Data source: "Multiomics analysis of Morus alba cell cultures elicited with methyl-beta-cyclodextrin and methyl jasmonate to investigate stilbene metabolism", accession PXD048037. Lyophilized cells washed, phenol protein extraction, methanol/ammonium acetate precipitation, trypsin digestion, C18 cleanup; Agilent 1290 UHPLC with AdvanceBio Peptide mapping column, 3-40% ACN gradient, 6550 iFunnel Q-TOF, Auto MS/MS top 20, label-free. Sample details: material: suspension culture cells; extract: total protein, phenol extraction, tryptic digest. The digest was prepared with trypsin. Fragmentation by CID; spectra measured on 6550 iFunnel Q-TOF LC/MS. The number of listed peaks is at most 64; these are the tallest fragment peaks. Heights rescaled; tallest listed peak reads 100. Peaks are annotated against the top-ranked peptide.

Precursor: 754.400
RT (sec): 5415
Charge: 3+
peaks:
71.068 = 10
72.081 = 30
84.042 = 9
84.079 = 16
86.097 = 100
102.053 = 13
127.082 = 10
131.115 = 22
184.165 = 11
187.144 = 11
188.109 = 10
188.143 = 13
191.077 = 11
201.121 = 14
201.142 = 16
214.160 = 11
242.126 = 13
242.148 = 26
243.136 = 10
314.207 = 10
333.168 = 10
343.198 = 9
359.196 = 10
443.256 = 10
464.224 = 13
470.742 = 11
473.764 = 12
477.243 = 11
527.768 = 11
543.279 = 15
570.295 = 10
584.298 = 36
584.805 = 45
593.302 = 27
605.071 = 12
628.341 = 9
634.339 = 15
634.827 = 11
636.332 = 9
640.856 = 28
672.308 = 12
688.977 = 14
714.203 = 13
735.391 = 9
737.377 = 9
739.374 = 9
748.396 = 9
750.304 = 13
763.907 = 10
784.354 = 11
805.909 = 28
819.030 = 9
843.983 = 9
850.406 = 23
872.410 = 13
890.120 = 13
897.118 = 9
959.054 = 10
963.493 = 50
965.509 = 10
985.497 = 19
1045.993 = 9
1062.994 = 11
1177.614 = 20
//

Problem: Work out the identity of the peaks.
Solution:
72.08 V immonium
86.10 L/I immonium
242.15 b_2
314.21 int(IVT)
343.20 b_3
464.22 y_4
584.30 b_11-H2O²⁺
584.81 b_11-NH3²⁺
593.30 b_11²⁺
634.34 y_6
640.86 b_12-H2O²⁺
735.39 y_7
748.40 prec-H2O³⁺
763.91 b_14²⁺
805.91 b_15-NH3²⁺
850.41 y_8
872.41 b_8
963.49 y_9
985.50 b_9
1177.61 y_11

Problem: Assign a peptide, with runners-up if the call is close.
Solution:
#1 IQTDKDNGIVTIIDTGIGMTR (high, 99%)

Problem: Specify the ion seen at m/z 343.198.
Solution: m/z 343.198 is identified as b_3, representing the first 3 residues (IQT), charge 1+.

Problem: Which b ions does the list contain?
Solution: b2, b3, b8, b9, b11 and b14.

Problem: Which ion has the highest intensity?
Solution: The peak at m/z 86.097 comes from L/I immonium, that is, the immonium ion of leucine or isoleucine.